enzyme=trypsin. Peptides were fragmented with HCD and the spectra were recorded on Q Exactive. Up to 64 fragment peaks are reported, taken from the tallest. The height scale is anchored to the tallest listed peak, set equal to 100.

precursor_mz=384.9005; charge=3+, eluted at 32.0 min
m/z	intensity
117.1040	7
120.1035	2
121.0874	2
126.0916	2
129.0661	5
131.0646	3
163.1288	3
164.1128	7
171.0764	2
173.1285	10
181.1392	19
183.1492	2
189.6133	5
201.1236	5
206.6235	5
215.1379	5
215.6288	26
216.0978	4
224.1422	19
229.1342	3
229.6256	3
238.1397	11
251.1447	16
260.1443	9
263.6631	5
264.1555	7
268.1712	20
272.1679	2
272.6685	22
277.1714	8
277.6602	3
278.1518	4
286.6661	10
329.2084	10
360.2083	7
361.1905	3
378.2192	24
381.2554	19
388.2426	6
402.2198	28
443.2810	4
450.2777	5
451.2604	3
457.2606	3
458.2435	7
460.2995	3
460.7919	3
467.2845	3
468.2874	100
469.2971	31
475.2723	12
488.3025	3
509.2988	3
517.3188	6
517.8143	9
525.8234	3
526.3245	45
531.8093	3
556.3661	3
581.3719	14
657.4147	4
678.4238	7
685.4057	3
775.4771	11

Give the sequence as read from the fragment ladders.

The precursor at m/z 384.9005, charge 3+, has a neutral mass of 1151.680 Da.

From a start of water plus a proton (19.018), the y ions read from the C-terminal end:
y1 181.1392: +162.1214 = R(+6.02)
y2 268.1712: +87.0320 = S
y3 381.2554: +113.0842 = L/I
y4 468.2874: +87.0320 = S
y5 581.3719: +113.0845 = L/I
y6 678.4238: +97.0519 = P
y7 775.4771: +97.0533 = P
What is left from the last y ion to MH+: 377.21 = a gap, left open

With a proton (1.007) as the starting point, the b ladder from the N-terminus reads:
b2 216.0978: +215.0905 = maybe N + T, or Q + S; order not shown
b3 378.2192: +162.1214 = R(+6.02)
b4 475.2723: +97.0531 = P
b6 685.4057: +210.1334 = maybe L/I + P; order not shown

The steps fix [215.0905 Da]R(+6)PPLSLSR(+6), where a mass stands for residues that they leave open. Read L as L or I.

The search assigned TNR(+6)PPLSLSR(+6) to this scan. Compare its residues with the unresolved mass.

TN weighs 215.091, for the gap of 215.0905.
Peptide mass: 1151.681 Da (calculated).

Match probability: 99%
Explained peaks: 468.2874 -> y4+, 526.3245 -> y9++, 378.2192 -> b3+, 268.1712 -> y2+, 181.1392 -> y1+, 381.2554 -> y3+, 251.1447 -> y2-NH3+, 581.3719 -> y5+, 475.2723 -> b4+, 775.4771 -> y7+, 238.1397 -> b4++, 173.1285 -> int. LS-CO, 286.6661 -> b5++, 517.8143 -> y9-NH3++, 277.1714 -> int. NR(+6), 678.4238 -> y6+, 360.2083 -> b3-H2O+, 164.1128 -> y1-NH3+, 458.2435 -> b4-NH3+, 517.3188 -> y9-H2O++, 388.2426 -> y7++, 201.1236 -> int. LS, 450.2777 -> y4-H2O+, 189.6133 -> b3++, 278.1518 -> b5-NH3++, 216.0978 -> b2+, 657.4147 -> a6+, 229.6256 -> b4-NH3++, 685.4057 -> b6+, 229.1342 -> b4-H2O++, 451.2604 -> y4-NH3+, 361.1905 -> b3-NH3+, 460.7919 -> y8-NH3++, 457.2606 -> b4-H2O+, 163.1288 -> y1-H2O+, 460.2995 -> y8-H2O++, 277.6602 -> b5-H2O++